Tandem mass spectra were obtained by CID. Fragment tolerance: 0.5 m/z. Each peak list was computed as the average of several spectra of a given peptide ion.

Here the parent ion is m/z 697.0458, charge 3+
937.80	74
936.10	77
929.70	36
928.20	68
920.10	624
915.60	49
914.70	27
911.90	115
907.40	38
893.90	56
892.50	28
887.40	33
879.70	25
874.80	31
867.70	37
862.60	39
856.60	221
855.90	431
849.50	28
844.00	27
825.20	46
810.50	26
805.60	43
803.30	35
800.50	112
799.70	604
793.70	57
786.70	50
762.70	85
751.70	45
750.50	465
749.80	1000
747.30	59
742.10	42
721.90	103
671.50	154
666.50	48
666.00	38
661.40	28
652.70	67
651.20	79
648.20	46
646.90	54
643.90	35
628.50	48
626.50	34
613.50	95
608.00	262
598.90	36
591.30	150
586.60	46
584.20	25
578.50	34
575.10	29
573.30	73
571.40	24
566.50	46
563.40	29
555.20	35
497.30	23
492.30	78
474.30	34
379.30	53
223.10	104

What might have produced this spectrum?
SYQLVGVNWLHLLYQQK - high, 99%

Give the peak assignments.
{"721.90": "y11²⁺", "749.80": "y12²⁺ +G", "799.70": "y13²⁺ +V", "855.90": "y14²⁺ +L", "920.10": "y15²⁺ +Q", "379.30": "b3 +SYQ", "492.30": "b4 +L", "591.30": "b5 +V", "648.20": "b6 +G", "747.30": "b7 +V", "762.70": "b13²⁺", "573.30": "b5-H2O", "223.10": "a2"}

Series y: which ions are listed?
y11, y12, y13, y14 and y15.

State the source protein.
ATP-dependent helicase fft2 (fft2, O74842), residues 552 to 568.